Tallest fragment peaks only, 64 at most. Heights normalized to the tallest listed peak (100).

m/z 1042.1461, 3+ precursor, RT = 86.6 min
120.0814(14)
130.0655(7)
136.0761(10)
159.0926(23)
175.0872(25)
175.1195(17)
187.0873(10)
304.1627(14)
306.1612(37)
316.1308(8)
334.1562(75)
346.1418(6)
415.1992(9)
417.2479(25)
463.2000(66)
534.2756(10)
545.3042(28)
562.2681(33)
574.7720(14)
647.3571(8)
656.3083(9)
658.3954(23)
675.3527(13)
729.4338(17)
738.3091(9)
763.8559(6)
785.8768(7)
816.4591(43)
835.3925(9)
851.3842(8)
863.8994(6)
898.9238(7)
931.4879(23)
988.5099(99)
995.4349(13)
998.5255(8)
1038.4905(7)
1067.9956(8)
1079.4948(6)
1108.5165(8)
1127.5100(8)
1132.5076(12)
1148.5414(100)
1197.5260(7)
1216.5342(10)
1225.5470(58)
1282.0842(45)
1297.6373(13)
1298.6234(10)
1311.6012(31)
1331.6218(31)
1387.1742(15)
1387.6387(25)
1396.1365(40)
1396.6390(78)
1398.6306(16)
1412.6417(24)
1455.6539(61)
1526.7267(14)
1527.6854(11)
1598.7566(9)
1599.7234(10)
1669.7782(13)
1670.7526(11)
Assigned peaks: imm(F) at 120.0814, imm(Y) at 136.0761, imm(W) at 159.0926, y1 at 175.1195, y2 at 304.1627, a2 at 306.1612, int(WE) at 316.1308, b2 at 334.1562, int(WEV) at 415.1992, y3 at 417.2479, b3 at 463.2000, a4 at 534.2756, y4 at 545.3042, b4 at 562.2681, y10^2+ at 574.7720, a5 at 647.3571, y11^2+ at 656.3083, y5 at 658.3954, b5 at 675.3527, y6 at 729.4338, y14^2+ at 763.8559, y7 at 816.4591, b14^2+ at 835.3925, b15^2+ at 863.8994, y8 at 931.4879, y9 at 988.5099, y19^2+ at 1067.9956, b9 at 1127.5100, y20^2+ at 1132.5076, y10 at 1148.5414, y22-18^2+ at 1216.5342, y22^2+ at 1225.5470, y23^2+ at 1282.0842, b11 at 1297.6373, y11 at 1311.6012, y24^2+ at 1331.6218, y25-17^2+ at 1387.6387, y25^2+ at 1396.1365, y25^2+ 13C at 1396.6390, y12 at 1398.6306, b12 at 1412.6417, y13 at 1455.6539, b13 at 1598.7566, b14 at 1669.7782
Assignment: FWEVIGEEHGIDWAGSYC[Carbamidomethyl]GDSALQLER, secure
Chemical formula: C139H198N36O45S
Calculated monoisotopic mass: 3123.4032 Da
Error: +4.2 ppm
Bond coverage: 23 of 26
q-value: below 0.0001
Precursor neutral mass: 3123.416 Da
Residues the ladder does not order: F1-W2, G6-E7, G10-I11

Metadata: Enzymatic digestion was performed using trypsin. Precursors were fragmented using HCD; instrument: Orbitrap Fusion Lumos.